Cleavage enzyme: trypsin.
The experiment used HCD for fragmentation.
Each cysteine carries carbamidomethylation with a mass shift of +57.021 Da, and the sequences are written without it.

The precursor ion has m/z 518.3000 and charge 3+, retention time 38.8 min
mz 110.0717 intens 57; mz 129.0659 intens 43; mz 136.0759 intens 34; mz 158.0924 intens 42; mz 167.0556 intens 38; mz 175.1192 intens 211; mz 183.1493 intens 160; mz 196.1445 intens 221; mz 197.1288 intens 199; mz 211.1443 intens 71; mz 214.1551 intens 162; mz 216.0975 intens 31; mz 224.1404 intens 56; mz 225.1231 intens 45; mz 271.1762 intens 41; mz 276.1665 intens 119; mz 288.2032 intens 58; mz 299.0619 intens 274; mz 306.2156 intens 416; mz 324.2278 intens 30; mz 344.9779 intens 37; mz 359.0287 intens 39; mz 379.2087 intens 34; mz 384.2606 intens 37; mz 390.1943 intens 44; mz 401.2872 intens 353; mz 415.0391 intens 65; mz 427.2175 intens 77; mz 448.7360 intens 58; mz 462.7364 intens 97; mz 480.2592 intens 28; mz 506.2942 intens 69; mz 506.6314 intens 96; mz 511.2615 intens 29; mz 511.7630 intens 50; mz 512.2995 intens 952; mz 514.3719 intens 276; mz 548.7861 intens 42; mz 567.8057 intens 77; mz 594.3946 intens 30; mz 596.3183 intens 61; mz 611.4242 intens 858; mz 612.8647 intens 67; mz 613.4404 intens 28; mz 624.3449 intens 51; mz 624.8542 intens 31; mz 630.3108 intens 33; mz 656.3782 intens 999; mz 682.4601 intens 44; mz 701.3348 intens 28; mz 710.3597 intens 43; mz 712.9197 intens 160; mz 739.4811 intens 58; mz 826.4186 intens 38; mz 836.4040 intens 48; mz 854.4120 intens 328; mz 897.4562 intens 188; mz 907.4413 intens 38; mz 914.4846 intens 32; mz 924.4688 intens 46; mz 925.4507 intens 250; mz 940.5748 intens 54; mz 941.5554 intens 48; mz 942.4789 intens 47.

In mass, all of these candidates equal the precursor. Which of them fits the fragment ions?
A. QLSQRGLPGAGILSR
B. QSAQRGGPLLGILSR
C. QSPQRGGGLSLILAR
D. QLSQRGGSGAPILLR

QLSQRGGSGAPILLR, option D. Matched ions (b and y): 5 for A, 3 for B, 3 for C and 12 for D.

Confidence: 99%
Peak assignments:
656.38,y13^2
512.30,parent-H2O^3
611.42,y5
306.22,y5^2
401.29,y3
854.41,b9-NH3
514.37,y4
925.45,b10-NH3
175.12,y1
214.16,a2
183.15,internal-PI-CO
712.92,y14^2
462.74,b10-H2O^2
427.22,b9-H2O^2
567.81,b12-H2O^2
211.14,internal-PI
612.86,y12^2
596.32,b5-NH3
288.20,y2
739.48,y7
224.14,b2-H2O
624.34,b13-H2O^2
942.48,b10
924.47,b10-H2O
225.12,b2-NH3
682.46,y6
710.36,b7-NH3
129.07,internal-GA
158.09,y1-NH3
271.18,y2-NH3
384.26,y3-NH3
914.48,a10
216.10,internal-SQ
594.39,y5-NH3
324.23,internal-PIL
511.26,b11-H2O^2